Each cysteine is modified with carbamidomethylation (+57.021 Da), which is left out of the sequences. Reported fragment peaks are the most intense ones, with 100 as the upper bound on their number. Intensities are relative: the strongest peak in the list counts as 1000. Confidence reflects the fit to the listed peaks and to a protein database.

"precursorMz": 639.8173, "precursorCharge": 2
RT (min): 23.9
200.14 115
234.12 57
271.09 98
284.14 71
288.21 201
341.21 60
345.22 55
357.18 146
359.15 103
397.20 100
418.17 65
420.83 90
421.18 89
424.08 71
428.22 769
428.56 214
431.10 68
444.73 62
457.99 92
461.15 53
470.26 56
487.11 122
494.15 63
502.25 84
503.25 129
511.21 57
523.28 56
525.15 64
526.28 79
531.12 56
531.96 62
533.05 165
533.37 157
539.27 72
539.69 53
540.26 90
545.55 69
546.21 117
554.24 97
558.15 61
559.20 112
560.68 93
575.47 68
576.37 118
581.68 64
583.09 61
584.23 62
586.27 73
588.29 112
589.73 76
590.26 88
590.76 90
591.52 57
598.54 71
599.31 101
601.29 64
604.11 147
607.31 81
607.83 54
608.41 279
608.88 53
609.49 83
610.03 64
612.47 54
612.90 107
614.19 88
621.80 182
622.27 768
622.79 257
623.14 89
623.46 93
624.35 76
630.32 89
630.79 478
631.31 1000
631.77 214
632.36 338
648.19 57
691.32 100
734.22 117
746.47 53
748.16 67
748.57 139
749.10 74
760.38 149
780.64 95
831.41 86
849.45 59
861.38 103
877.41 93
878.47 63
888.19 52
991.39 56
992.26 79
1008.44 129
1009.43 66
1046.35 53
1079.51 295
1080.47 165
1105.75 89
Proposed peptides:
1. AQAM(ox)LGTGPTTSK	0.99
Calculated monoisotopic mass: 1277.6286 Da
Precursor mass error: -6.6 ppm
Matched intensity: 18%
Bonds covered: 7 of 12
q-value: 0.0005
Fragment ions:
b2 200.14
y2 234.12
b3 271.09
a5 503.25
y5 533.05
y11++ 540.26
b6 588.29
y6 590.26
prec-H2O++ 630.79
y7 691.32
b8 746.47
y9 861.38
y10-NH3 991.39
y10 1008.44
y10 isotope 1009.43
y11 1079.51
y11 isotope 1080.47

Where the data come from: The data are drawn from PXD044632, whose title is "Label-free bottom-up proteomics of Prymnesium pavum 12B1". organism=Prymnesium parvum. Sample details: strain: 12B1; material: lyophilized cell pellet; extract: tryptic peptides (urea/SDS lysate). Digested with trypsin. Tandem mass spectra were obtained on Orbitrap Fusion by means of CID fragmentation. Fragments were measured at unit resolution, so match them within 0.5 m/z.